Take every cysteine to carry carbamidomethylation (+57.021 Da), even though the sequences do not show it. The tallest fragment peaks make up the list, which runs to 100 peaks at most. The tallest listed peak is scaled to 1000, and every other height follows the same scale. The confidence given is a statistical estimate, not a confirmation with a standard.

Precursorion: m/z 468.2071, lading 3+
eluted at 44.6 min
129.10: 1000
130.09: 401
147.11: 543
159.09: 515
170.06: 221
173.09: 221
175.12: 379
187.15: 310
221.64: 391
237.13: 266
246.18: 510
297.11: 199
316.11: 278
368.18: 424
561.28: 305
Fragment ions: {"y1-H2O": 129.10, "y1-NH3": 130.09, "y1": 147.11, "imm W": 159.09, "int TA": 173.09, "y2": 246.18, "b5-NH3^2": 297.11, "int AED": 316.11, "y5": 561.28}
Interpretation: WNHGDMTAEDVK [strong]
Formula: C59H87N17O21S; Monoisotopic mass: 1401.5983 Da; Bond coverage: 3 of 11; Source protein: Dihydroxy-acid dehydratase (ilvD, Q04I44); Location: 173-184; Taxon: Streptococcus pneumoniae; Measured neutral mass: 1401.599 Da

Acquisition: Species in the dataset: Streptococcus pneumoniae TIGR4 and Streptococcus pneumoniae D39. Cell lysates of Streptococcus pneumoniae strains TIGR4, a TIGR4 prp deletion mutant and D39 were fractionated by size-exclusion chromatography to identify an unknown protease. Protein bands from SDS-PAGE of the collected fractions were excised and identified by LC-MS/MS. Filtered lysates separated on Superdex 75 SEC; fractions 4-5 concentrated (10 kDa cutoff), run on 12% SDS-PAGE, Coomassie-stained bands excised and trypsin-digested; LC-MS/MS on Q Exactive HF. Sample conditions: strain: D39; genotype: wild type; material: cell lysate; extract: size-exclusion fractions 4-5, >10 kDa, SDS-PAGE band. Digestion of the proteins employed trypsin. Instrument: Q Exactive HF.